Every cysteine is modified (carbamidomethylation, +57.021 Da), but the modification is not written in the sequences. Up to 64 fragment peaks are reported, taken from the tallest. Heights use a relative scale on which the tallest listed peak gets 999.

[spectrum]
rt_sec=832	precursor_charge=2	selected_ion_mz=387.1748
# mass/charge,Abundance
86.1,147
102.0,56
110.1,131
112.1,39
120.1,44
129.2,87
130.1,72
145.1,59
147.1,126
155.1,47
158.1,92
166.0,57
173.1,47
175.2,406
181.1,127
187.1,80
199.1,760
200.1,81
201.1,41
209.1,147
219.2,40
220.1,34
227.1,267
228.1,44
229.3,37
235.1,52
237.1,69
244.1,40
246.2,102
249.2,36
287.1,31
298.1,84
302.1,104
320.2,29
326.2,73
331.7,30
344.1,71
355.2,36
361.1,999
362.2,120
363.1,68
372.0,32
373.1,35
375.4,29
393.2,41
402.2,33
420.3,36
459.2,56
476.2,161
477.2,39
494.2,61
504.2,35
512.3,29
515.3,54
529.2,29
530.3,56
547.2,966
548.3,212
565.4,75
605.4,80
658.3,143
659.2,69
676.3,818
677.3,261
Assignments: 361.1 is y3, 547.2 is y5, 676.3 is y6, 199.1 is a2, 175.2 is y1, 227.1 is b2, 677.3 is y6 iso1, 548.3 is y5 iso1, 476.2 is y4, 209.1 is b2-18, 658.3 is y6-18, 362.2 is y3 iso1, 158.1 is y1-17, 298.1 is b3, 459.2 is y4-17, 477.2 is y4 iso1, 287.1 is y2-17, 529.2 is y5-18
Candidate sequences:
* PEADGER [99%]
PTMs: none
Chemical formula: C30H48N10O14
Error: -0.1 ppm
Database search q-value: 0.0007
Taxon: Homo sapiens
Order taken from the database: G5-E6

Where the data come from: The sample analysed here came from Homo sapiens. Protein digestion was performed with trypsin. Spectra were acquired by HCD fragmentation; the instrument was Orbitrap Fusion Lumos. Low-resolution MS/MS; allow 0.5 m/z on fragment masses.